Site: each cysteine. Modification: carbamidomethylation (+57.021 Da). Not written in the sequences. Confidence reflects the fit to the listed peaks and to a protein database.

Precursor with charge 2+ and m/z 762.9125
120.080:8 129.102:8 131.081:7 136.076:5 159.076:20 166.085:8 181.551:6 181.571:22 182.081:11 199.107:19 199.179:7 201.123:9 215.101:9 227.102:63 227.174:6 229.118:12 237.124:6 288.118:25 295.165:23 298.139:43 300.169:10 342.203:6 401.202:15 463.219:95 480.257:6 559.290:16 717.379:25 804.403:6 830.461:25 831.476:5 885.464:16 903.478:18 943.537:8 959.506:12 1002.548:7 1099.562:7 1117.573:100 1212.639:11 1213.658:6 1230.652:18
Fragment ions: 131.081 a2+, 136.076 immonium Y, 159.076 b2+, 182.081 y1+, 199.179 int(LL-CO), 201.123 int(LS), 215.101 int(VD), 227.174 int(LL), 229.118 int(DL), 288.118 b3+, 295.165 y2+, 342.203 int(DLL), 401.202 b4+, 559.290 b11++, 717.379 b7+, 804.403 b8+, 885.464 b9-H2O+, 903.478 b9+, 1002.548 b10+, 1099.562 b11-H2O+, 1117.573 b11+, 1212.639 b12-H2O+, 1230.652 b12+
Sequence: SAELSKTSVVDLLY
P(correct): 99%
Theoretical neutral mass: 1523.8083 Da | Matched intensity: 52% | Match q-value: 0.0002 | Protein: Reticulon-4 (RTN4, Q9NQC3) | Protein positions: 997-1010 | Organism: Homo sapiens | Precursor neutral mass: 1523.810 Da | Order taken from the database: S1-A2, S5-T7

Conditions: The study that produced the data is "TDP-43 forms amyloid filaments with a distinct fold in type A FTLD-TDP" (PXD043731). Sample: Homo sapiens. The proteins had been digested by chymotrypsin. Spectra were acquired by HCD fragmentation; the instrument was Orbitrap Eclipse.